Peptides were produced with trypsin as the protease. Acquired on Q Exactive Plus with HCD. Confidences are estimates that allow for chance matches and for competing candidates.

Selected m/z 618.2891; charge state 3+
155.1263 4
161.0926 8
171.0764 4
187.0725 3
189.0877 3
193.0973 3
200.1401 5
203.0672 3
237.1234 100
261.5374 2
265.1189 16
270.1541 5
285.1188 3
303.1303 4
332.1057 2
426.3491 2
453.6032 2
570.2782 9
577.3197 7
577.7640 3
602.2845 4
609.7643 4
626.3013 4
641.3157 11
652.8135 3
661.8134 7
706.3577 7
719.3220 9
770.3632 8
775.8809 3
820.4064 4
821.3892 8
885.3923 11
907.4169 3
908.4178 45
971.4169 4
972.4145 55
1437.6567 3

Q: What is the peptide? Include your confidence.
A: STNLDASENTGNK[Label:13C(6)15N(2)]QDDK[Label:13C(6)15N(2)], very high, 99%

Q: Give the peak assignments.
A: 155.1263: y1; 161.0926: a2; 171.0764: b2-H2O; 189.0877: b2; 193.0973: y3(2+); 270.1541: y2; 285.1188: b3-H2O; 303.1303: b3; 602.2845: b6; 626.3013: y11(2+); 652.8135: y12-H2O(2+); 661.8134: y12(2+); 719.3220: y13(2+); 775.8809: y14(2+); 820.4064: y7; 1437.6567: y13

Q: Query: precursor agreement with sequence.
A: Calculated m/z 618.2879 implies an error of +2.0 ppm.

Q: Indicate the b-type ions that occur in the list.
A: b2, b3 and b6.

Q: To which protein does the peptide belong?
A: Protein ELYS (AHCTF1, Q8WYP5), residues 1908 to 1924.

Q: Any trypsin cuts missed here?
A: None present.